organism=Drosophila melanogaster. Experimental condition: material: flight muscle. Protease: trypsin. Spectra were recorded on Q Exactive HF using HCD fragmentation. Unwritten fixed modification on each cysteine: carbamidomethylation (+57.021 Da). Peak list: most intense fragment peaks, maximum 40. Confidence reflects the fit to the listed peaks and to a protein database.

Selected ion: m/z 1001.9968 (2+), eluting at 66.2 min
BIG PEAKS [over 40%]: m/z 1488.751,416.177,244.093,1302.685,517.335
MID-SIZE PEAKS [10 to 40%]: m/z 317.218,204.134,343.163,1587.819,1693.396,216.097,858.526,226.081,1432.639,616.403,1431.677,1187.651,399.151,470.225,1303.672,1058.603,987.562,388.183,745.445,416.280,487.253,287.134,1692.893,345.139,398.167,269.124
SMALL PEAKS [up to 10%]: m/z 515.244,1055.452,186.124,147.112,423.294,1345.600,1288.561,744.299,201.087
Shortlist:
1. ATNEVGEDEAELEVTVLGK, probability 99%
Modifications: none; Formula: C84H139N21O35; Calculated mass: 2001.9742 Da; Precursor mass error: +2.4 ppm; Backbone bonds with an ion: 15 of 18; Protein match: Bent, isoform F (bt, D1YSG0); Residues: 3575-3593; Species: Drosophila melanogaster; Measured neutral mass: 2001.979 Da
Ion assignments: 147.112 = y1 | 186.124 = y2-H2O | 201.087 = internal-EA | 204.134 = y2 | 216.097 = internal-TN | 226.081 = internal-NE-H2O | 244.093 = internal-NE | 269.124 = b3-H2O | 287.134 = b3 | 317.218 = y3 | 343.163 = internal-NEV | 345.139 = internal-TNE | 388.183 = a4 | 398.167 = b4-H2O | 399.151 = b4-NH3 | 416.177 = b4 | 416.280 = y4 | 487.253 = a5 | 515.244 = b5 | 517.335 = y5 | 616.403 = y6 | 745.445 = y7 | 858.526 = y8 | 987.562 = y9 | 1058.603 = y10 | 1187.651 = y11 | 1302.685 = y12 | 1488.751 = y14 | 1587.819 = y15